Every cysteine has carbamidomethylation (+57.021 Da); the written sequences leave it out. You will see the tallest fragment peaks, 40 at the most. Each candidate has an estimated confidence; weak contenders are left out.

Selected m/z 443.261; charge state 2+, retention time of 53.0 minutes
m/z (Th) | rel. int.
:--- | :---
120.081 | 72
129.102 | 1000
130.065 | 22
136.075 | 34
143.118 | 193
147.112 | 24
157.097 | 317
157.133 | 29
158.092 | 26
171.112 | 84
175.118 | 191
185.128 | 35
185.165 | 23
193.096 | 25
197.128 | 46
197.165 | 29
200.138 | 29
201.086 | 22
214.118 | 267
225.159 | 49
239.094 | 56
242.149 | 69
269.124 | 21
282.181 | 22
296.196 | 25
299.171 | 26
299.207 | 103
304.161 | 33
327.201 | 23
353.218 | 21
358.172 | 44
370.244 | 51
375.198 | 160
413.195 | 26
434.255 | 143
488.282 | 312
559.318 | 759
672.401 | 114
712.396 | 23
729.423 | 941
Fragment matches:
175.118: y(1)
304.161: y(2)
375.198: y(3)
488.282: y(4)
559.318: y(5)
672.401: y(6)
729.423: y(7)
157.097: b(2)
214.118: b(3)
327.201: b(4)
158.092: y(1)-NH3
358.172: y(3)-NH3
712.396: y(7)-NH3
129.102: a(2)
299.207: a(4)
434.255: precursor-H2O++
143.118: internal GL-CO
157.133: internal LA-CO
171.112: internal GL
185.128: internal LA
201.086: internal AE
242.149: internal GLA
Peptide matches: {"GVGLALAER": "99%"}
Modified residues: none | Calculated monoisotopic mass: 884.5080 Da | Explained intensity: 89% | Neutral mass: 884.507 Da

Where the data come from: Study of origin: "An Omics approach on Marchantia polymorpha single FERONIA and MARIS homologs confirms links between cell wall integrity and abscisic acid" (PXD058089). Organism: Marchantia polymorpha. Sample conditions: run type: fraction series; material: thallus with rhizoids; pooled conditions: Tak-1, Tak-2, Mpfer-1, Mpmri-1; extract: strong cation exchange fractionation; fraction: SCX fraction 8. Protease: trypsin. Mass spectrometer Q Exactive Plus, fragmentation HCD.